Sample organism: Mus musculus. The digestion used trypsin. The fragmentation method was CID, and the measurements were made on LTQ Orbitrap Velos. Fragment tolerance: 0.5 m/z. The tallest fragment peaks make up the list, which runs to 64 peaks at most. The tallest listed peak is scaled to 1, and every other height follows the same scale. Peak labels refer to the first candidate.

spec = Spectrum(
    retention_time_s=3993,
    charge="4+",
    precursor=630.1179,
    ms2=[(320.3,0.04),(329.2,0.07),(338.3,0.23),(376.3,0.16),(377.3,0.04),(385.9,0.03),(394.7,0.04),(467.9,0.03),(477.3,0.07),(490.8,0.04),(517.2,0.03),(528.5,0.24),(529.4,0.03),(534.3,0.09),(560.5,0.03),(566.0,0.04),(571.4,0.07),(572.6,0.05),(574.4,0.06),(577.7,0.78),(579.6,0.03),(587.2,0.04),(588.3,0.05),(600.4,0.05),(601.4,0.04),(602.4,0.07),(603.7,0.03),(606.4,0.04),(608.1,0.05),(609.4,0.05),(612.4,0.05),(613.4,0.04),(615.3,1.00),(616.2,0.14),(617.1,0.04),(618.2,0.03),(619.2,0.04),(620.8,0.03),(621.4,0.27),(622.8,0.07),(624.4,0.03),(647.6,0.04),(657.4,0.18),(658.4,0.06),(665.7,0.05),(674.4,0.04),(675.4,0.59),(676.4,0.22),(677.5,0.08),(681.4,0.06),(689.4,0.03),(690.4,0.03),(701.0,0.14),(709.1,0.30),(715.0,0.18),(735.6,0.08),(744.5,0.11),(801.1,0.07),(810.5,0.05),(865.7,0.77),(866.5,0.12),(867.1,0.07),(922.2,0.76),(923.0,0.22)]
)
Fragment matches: y4^2+ at 338.3 | y1 at 376.3 | y1 isotope at 377.3 | y2 at 477.3 | y4-18 at 657.4 | y4 at 675.4 | y4 isotope at 676.4 | b8^2+ at 701.0 | b9^2+ at 744.5 | b11^2+ at 865.7 | b12^2+ at 922.2
First choice: [+229.1629]-K[+229.1629]AEPMQWASLELPTTK[+229.1629] - near certain
Mass error: +5.7 ppm | Bonds covered: 6 of 15 | Protein match: Cysteine and histidine-rich domain-containing protein 1 (Chordc1, Q9D1P4) | Residues: 306-321 | Organism: Mus musculus | Observed mass: 2516.442 Da